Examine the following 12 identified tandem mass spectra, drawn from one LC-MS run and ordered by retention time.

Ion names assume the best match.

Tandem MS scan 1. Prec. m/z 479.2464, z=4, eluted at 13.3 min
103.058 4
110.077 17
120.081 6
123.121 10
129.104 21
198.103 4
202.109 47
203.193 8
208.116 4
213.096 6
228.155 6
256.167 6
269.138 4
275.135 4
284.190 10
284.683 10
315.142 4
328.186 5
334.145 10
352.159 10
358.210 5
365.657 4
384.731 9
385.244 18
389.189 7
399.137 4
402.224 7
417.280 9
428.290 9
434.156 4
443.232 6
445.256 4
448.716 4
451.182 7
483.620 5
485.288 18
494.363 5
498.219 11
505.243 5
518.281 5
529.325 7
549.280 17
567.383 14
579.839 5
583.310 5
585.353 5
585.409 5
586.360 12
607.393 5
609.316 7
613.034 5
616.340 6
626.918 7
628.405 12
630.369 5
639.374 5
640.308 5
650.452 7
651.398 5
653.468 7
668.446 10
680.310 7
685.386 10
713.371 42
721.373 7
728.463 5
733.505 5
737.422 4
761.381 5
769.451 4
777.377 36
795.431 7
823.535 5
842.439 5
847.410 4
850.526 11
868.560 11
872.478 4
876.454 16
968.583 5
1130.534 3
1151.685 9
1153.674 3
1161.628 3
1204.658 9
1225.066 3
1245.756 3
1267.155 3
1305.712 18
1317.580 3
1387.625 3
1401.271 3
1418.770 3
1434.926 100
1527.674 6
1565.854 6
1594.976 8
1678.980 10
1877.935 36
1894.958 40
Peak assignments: 549.280 [y4]; 275.135 [y4^2]; 680.310 [y5]; 777.377 [y6]; 389.189 [y6^2]; 876.454 [y7]; 1204.658 [y10]; 402.224 [y10^3]; 1305.712 [y11]; 352.159 [b3]; 485.288 [y4-CH4SO]; 713.371 [y6-CH4SO]; 334.145 [b3-H2O]; 609.316 [b11-NH3^2]
Best match: HVDEQTTVKVPMM[Oxidation]NRL
ID confidence: probable
Modified residues: oxidation on M13
Calculated monoisotopic mass: 1912.9499 Da
Error: +3.4 ppm
Organism: Bos taurus
Observed mass: 1912.956 Da
Order taken from the database: H1-D3, E4-Q5, T7-K9, M13-L16

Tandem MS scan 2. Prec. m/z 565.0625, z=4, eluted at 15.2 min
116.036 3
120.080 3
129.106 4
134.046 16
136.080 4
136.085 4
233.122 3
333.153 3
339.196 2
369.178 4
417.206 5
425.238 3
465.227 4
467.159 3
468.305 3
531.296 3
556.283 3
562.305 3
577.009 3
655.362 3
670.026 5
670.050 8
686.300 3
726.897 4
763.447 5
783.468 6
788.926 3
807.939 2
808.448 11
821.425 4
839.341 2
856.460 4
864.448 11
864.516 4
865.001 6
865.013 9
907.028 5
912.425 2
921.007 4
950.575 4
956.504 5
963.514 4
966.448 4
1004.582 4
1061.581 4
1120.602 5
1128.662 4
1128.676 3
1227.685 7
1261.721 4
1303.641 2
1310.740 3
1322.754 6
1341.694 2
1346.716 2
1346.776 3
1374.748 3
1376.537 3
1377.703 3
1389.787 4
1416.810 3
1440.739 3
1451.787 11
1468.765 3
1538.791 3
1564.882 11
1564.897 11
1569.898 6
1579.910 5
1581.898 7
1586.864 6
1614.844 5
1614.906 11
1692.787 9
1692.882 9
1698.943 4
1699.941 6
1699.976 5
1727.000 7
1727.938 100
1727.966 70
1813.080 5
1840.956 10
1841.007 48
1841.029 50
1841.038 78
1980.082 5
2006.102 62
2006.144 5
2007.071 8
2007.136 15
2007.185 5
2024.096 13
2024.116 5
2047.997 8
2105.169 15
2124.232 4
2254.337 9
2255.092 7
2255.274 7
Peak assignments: 134.046 [y1]; 233.122 [y2]; 417.206 [y4]; 339.196 [b3]; 950.575 [b9]; 1322.754 [b12]; 1451.787 [b13]; 1564.882 [b14]; 1727.938 [b15]; 864.448 [b15^2]; 1841.029 [b16]; 921.007 [b16^2]; 2124.232 [b19]; 116.036 [y1-H2O]; 763.447 [b7-NH3]; 2007.071 [b18-H2O]; 1004.582 [b18-NH3^2]; 1699.941 [a15]; 562.305 [int(RELY)]
Best match: IPQKAKNVASERELYIPSVD
ID confidence: probable
Modified residues: none
Calculated monoisotopic mass: 2256.2114 Da
Error: +4.2 ppm
Organism: Homo sapiens
Observed mass: 2256.221 Da
Order taken from the database: I1-Q3, K4-A9, S10-R12, P17-S18

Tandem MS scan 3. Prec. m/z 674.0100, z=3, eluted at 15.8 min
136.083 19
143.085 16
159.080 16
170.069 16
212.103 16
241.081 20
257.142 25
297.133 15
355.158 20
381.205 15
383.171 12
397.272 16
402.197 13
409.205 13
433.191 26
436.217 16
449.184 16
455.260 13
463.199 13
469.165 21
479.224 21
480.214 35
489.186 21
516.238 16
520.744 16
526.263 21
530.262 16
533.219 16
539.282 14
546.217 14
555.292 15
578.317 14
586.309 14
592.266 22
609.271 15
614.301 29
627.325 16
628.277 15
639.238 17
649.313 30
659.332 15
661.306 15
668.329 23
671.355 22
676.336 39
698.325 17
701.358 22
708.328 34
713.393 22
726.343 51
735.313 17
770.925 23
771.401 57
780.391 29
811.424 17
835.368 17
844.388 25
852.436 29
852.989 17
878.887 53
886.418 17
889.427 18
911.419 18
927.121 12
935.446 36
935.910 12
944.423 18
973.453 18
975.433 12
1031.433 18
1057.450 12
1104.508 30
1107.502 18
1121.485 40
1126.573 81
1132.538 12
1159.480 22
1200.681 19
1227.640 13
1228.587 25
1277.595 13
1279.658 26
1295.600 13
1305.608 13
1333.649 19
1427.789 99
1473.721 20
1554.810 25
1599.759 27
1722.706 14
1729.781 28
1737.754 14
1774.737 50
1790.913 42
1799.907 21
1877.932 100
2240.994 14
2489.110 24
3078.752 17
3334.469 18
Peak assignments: 586.309 [y5]; 1126.573 [y9]; 1227.640 [y10]; 614.301 [y10^2]; 1427.789 [y12]; 770.925 [y13^2]; 852.436 [y14^2]; 1790.913 [y15]; 1877.932 [y16]; 143.085 [b2]; 480.214 [b5]; 555.292 [y9-NH3^2]; 212.103 [b3-H2O]; 668.329 [prec-NH3^3]
Best match: AASSYLSLTPEQWKSHKS
ID confidence: probable
Modified residues: none
Calculated monoisotopic mass: 2019.0062 Da
Error: +1.0 ppm
Organism: Homo sapiens
Observed mass: 2019.008 Da
Order taken from the database: S7-L8, P10-W13, K14-S18

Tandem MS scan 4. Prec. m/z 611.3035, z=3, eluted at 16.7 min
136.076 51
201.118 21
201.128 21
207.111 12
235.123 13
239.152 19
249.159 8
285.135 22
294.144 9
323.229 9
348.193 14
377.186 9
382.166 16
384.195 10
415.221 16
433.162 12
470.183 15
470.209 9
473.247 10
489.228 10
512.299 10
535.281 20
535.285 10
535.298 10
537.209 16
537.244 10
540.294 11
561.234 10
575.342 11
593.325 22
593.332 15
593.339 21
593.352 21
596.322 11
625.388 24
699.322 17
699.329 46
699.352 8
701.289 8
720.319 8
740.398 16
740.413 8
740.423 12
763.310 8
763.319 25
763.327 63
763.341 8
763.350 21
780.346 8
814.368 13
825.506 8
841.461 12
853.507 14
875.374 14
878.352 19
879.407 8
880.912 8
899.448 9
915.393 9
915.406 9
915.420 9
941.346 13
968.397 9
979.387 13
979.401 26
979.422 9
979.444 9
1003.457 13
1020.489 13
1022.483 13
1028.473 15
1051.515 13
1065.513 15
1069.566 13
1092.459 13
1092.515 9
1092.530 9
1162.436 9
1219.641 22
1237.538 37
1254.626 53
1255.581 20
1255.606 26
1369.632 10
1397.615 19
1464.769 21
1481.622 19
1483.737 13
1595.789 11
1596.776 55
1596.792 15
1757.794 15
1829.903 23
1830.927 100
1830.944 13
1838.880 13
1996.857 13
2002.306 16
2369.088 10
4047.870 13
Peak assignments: 294.144 [y2]; 763.327 [y6]; 382.166 [y6^2]; 878.352 [y7]; 979.401 [y8]; 593.339 [b5]; 740.413 [b6]; 1069.566 [b9]; 535.285 [b9^2]; 699.329 [y6-CH4SO]; 915.406 [y8-CH4SO]; 1028.473 [y9-CH4SO]
Best match: DLKVHFLTDPENEM[Oxidation]K
ID confidence: probable
Modified residues: oxidation on M14
Calculated monoisotopic mass: 1830.8822 Da
Error: +3.5 ppm
Organism: Homo sapiens
Observed mass: 1830.889 Da
Order taken from the database: D1-H5, P10-E13, M14-K15

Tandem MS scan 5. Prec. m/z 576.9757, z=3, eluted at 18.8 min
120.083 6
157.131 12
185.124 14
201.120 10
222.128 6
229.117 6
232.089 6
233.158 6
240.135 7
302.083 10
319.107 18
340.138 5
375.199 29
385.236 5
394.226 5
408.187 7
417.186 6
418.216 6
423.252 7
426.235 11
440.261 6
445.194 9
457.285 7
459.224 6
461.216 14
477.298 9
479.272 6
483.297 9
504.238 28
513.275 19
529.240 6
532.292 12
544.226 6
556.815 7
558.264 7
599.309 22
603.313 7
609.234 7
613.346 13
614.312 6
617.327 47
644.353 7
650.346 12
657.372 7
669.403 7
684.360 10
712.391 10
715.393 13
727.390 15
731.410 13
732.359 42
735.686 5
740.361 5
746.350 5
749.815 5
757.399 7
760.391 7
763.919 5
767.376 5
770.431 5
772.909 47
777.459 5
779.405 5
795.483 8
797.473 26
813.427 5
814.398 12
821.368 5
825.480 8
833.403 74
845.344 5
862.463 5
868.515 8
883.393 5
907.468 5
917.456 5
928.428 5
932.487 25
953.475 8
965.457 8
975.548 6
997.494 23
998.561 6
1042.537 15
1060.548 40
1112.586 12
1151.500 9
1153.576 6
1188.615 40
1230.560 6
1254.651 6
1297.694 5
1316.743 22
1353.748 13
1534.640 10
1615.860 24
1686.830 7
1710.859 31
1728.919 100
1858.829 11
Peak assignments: 375.199 [y3]; 504.238 [y4]; 617.327 [y5]; 732.359 [y6]; 833.403 [y7]; 932.487 [y8]; 1060.548 [y9]; 1188.615 [y10]; 1316.743 [y11]; 715.393 [y12^2]; 772.909 [y13^2]; 1615.860 [y14]; 185.124 [b2]; 669.403 [b6]; 797.473 [b7]; 1112.586 [b10]; 556.815 [b10^2]; 613.346 [b11^2]; 599.309 [y5-H2O]; 408.187 [y7-H2O^2]; 1042.537 [y9-H2O]; 650.346 [y11-NH3^2]; 763.919 [y13-H2O^2]; 440.261 [b8-NH3^2]; 157.131 [a2]; 1728.919 [prec]; 229.117 [int(DL)]; 457.285 [int(KQVT)]
Best match: LADLQKQVTDLEAER
ID confidence: secure
Modified residues: none
Calculated monoisotopic mass: 1727.9054 Da
Error: -0.1 ppm
Organism: Homo sapiens
Observed mass: 1727.905 Da
Order taken from the database: A13-R15

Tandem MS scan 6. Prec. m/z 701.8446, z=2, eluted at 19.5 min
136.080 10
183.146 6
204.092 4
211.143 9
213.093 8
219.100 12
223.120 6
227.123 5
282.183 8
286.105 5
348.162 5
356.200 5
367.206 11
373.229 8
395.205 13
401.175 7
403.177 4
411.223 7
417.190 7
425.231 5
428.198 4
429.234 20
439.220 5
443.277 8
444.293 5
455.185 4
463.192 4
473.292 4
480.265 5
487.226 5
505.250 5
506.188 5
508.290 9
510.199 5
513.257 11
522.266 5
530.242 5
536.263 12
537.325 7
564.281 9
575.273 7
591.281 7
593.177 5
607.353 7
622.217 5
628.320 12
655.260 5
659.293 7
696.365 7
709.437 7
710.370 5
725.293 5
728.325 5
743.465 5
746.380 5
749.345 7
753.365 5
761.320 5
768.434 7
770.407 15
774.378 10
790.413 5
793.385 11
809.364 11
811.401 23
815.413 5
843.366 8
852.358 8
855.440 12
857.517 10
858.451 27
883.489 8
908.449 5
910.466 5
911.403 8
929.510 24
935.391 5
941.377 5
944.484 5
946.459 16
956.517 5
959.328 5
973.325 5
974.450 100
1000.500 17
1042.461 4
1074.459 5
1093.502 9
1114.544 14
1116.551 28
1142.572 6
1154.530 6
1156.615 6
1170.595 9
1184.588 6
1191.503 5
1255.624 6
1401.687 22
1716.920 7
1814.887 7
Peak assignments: 219.100 [y2]; 429.234 [y4]; 395.205 [b4]; 508.290 [b5]; 696.365 [b7]; 811.401 [b8]; 974.450 [b9]; 536.263 [b10^2]; 1184.588 [b11]; 1255.624 [b12]; 628.320 [b12^2]; 411.223 [y4-H2O]; 564.281 [y10-H2O^2]; 793.385 [b8-H2O]; 367.206 [a4]; 946.459 [a9]; 1156.615 [a11]; 282.183 [int(PLA)]
Best match: SLGHISTDYPLAE
ID confidence: secure
Modified residues: none
Calculated monoisotopic mass: 1401.6776 Da
Error: -2.1 ppm
Organism: Homo sapiens
Observed mass: 1401.675 Da
Order taken from the database: S1-H4, S6-T7

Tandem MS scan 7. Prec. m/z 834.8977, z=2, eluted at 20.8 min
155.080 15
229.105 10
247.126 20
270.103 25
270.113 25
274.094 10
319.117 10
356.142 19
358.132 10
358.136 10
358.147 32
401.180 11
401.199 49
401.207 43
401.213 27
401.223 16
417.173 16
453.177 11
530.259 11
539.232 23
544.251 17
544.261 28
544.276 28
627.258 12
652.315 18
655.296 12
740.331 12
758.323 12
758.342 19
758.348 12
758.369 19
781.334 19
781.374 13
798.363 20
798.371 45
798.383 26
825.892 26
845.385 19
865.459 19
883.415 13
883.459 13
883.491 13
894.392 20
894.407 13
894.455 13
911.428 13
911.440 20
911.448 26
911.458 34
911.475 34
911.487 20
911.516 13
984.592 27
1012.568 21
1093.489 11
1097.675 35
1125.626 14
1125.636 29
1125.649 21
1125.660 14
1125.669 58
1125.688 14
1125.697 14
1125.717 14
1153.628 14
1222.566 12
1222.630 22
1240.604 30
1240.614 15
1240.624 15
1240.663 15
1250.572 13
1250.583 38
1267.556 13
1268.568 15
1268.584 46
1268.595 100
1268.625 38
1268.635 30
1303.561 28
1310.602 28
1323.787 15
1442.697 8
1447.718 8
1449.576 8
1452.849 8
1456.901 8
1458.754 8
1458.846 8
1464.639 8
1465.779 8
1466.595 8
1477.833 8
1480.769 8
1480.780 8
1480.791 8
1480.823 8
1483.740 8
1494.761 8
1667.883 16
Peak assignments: 247.126 [y2]; 401.207 [y4]; 530.259 [y5]; 758.342 [y7]; 798.371 [b7]; 911.458 [b8]; 1268.595 [b11]; 740.331 [y7-H2O]; 652.315 [b6-NH3]; 781.334 [b7-NH3]; 894.455 [b8-NH3]; 1250.583 [b11-H2O]; 883.459 [a8]; 1240.604 [a11]; 825.892 [prec-H2O^2]; 270.113 [int(PGD)]; 358.147 [int(PME)]
Best match: QPRTADEIPMEPGDI
ID confidence: probable
Modified residues: none
Calculated monoisotopic mass: 1667.7825 Da
Error: -1.0 ppm
Organism: Homo sapiens
Observed mass: 1667.781 Da
Order taken from the database: Q1-E7, P9-M10, P12-G13, D14-I15

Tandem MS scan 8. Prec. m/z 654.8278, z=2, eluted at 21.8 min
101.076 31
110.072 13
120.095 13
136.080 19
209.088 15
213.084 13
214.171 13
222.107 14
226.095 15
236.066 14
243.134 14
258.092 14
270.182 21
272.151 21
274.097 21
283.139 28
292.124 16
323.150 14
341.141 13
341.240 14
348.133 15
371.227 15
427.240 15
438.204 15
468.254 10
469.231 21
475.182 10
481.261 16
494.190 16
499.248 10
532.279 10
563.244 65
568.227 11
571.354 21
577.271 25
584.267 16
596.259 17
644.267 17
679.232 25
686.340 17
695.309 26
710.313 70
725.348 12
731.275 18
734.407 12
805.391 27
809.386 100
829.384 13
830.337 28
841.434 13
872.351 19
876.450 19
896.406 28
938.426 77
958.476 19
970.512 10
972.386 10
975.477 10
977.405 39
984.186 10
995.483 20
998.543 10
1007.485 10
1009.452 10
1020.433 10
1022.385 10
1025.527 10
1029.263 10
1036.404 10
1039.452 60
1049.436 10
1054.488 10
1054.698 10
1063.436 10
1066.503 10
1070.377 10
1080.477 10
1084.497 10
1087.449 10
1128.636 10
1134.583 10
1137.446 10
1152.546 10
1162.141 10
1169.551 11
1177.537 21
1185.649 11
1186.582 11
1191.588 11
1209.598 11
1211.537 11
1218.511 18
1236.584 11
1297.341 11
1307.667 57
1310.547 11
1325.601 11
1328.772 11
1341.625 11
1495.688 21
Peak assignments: 563.244 [y5]; 710.313 [y6]; 809.386 [y7]; 938.426 [y8]; 1039.452 [y9]; 1152.546 [y10]; 1209.598 [y11]; 270.182 [b3]; 371.227 [b4]; 1134.583 [y10-H2O]; 1191.588 [y11-H2O]
Best match: VGITEVFSDRAD
ID confidence: secure
Modified residues: none
Calculated monoisotopic mass: 1307.6357 Da
Error: +4.0 ppm
Organism: Bos taurus
Observed mass: 1307.641 Da
Order taken from the database: S8-D12

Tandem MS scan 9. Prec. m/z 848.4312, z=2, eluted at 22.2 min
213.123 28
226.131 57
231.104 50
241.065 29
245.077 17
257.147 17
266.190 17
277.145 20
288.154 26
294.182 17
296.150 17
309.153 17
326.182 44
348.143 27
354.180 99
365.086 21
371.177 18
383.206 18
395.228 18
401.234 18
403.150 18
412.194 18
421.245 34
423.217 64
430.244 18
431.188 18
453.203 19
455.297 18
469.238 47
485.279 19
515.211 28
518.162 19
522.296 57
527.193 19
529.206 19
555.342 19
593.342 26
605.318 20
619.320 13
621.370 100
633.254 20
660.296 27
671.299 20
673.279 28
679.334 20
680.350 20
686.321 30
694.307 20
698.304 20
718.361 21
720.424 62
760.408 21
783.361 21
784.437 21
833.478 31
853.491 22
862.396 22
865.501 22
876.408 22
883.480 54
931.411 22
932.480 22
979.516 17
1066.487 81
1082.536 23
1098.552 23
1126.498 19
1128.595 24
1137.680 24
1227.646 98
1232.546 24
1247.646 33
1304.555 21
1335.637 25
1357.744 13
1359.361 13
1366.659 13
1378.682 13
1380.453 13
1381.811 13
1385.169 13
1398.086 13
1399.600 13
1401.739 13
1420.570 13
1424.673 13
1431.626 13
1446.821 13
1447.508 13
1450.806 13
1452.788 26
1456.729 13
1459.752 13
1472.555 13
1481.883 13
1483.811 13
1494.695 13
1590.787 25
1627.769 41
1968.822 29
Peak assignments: 469.238 [y5]; 294.182 [b3]; 522.296 [b5]; 621.370 [b6]; 720.424 [b7]; 883.480 [b8]; 1098.552 [b10]; 1227.646 [b11]; 1452.788 [b14]; 354.180 [y4-H2O]; 865.501 [b8-H2O]; 266.190 [a3]
Best match: VPPVEVVYSQEPGAQP
ID confidence: secure
Modified residues: none
Calculated monoisotopic mass: 1694.8516 Da
Error: -2.2 ppm
Organism: Homo sapiens
Observed mass: 1694.848 Da
Order taken from the database: V1-P3, V4-E5, S9-Q10, P12-A14, Q15-P16

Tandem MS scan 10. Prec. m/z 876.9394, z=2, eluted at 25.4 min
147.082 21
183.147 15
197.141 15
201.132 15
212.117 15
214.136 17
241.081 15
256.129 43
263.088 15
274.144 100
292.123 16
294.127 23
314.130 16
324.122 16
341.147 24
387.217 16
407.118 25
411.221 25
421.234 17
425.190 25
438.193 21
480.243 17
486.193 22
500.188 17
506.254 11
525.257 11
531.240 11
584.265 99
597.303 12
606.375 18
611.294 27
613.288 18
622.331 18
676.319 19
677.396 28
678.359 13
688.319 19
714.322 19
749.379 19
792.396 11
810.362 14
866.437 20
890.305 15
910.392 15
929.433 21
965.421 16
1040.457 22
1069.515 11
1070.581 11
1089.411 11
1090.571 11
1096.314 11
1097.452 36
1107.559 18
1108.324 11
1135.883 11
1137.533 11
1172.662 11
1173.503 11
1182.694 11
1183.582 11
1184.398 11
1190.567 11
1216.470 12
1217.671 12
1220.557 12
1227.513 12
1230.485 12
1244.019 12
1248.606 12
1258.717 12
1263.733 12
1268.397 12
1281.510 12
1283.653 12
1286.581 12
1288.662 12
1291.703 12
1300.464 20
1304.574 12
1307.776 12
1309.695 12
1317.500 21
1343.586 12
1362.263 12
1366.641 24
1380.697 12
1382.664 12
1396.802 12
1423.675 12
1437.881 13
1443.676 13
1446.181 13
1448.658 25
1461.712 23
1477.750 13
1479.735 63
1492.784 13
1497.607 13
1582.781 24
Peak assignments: 274.144 [y3]; 387.217 [y4]; 411.221 [b4]; 525.257 [b5]; 622.331 [b6]; 792.396 [b8]; 1137.533 [b11]; 1366.641 [b14]; 1479.735 [b15]; 256.129 [y3-H2O]; 1423.675 [y15-H2O]; 1220.557 [b12-H2O]; 1461.712 [b15-H2O]
Best match: DPVVNPVATEDTAGLPGT
ID confidence: probable
Modified residues: none
Calculated monoisotopic mass: 1751.8578 Da
Error: +3.7 ppm
Organism: Homo sapiens
Observed mass: 1751.864 Da
Order taken from the database: D1-V4, V7-A8, T9-D11, T12-G14, P16-T18

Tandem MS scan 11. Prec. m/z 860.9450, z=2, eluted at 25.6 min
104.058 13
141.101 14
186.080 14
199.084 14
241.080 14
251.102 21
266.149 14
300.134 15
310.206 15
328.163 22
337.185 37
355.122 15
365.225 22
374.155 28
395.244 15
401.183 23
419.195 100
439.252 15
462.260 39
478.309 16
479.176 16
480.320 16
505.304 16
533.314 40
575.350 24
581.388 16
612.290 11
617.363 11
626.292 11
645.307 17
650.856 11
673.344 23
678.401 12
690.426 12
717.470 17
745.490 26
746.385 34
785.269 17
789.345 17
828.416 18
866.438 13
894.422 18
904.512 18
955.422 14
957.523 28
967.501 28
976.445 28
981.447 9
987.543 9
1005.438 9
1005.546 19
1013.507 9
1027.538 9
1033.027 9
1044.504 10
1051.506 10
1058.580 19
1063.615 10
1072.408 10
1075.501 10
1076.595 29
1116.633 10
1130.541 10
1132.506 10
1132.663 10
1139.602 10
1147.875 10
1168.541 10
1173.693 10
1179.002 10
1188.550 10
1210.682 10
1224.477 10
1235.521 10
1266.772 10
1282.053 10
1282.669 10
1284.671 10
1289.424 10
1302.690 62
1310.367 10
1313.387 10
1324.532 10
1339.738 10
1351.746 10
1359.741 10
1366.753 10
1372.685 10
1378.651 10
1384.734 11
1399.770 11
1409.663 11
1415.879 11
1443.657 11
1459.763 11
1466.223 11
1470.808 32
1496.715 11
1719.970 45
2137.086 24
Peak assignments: 251.102 [y2]; 419.195 [y4]; 645.307 [y6]; 976.445 [y9]; 1075.501 [y10]; 1188.550 [y11]; 1384.734 [y13]; 266.149 [b3]; 337.185 [b4]; 533.314 [b6]; 745.490 [b8]; 1076.595 [b11]; 1173.693 [b12]; 1302.690 [b13]; 1399.770 [b14]; 1470.808 [b15]; 401.183 [y4-H2O]; 1366.753 [y13-H2O]; 957.523 [b10-H2O]; 1058.580 [b11-H2O]; 1284.671 [b13-H2O]; 141.101 [a2]; 717.470 [a8]; 365.225 [int(PAPV)]; 478.309 [int(PAPVI)]
Best match: APPAPVIVTETPEPAMT
ID confidence: secure
Modified residues: none
Calculated monoisotopic mass: 1719.8753 Da
Error: +0.1 ppm
Organism: Homo sapiens
Observed mass: 1719.875 Da
Order taken from the database: A1-P3, P5-V6, T9-T11, M16-T17

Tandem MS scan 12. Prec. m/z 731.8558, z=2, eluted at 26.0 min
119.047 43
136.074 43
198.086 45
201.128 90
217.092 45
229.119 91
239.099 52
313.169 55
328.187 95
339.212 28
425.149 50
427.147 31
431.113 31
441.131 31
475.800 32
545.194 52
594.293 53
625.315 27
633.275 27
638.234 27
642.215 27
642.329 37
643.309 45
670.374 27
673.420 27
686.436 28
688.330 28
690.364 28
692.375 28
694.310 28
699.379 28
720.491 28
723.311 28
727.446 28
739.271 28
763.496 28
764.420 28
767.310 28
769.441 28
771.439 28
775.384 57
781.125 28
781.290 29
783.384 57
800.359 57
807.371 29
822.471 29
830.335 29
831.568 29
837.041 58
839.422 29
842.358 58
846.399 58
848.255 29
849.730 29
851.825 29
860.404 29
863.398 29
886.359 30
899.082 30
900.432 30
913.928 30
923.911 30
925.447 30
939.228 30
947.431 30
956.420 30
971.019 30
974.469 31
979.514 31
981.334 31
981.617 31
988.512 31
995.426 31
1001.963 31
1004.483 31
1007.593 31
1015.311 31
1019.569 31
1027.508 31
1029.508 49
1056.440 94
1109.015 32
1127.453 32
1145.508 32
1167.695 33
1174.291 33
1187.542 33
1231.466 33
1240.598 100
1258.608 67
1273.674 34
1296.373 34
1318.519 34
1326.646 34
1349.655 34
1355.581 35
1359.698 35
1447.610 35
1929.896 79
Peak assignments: 1004.483 [y10]; 229.119 [b2]; 328.187 [b3]; 688.330 [b6]; 775.384 [b7]; 1187.542 [b11]; 1258.608 [b12]; 1056.440 [b10-H2O]; 1240.598 [b12-H2O]; 201.128 [a2]
Best match: DIVMTQSPDSLAVS
ID confidence: secure
Modified residues: none
Calculated monoisotopic mass: 1461.7021 Da
Error: -3.5 ppm
Organism: Homo sapiens
Observed mass: 1461.697 Da
Order taken from the database: D1-I2, T5-Q6, P8-L11, V13-S14

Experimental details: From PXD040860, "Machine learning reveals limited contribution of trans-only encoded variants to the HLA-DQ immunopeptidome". The biological source of the sample is Homo sapiens. Conditions of this sample: run type: fraction series; strain: IHW09093; material: HLA-homozygous B lymphoblastoid cells; medium: RPMI with 15% fetal bovine serum and sodium pyruvate; extract: HLA-DQ-bound peptides (SPVL3 antibody affinity eluate); fraction: RP-HPLC fraction 21. The samples were not digested with a protease. The measurements were made on TripleTOF 5600.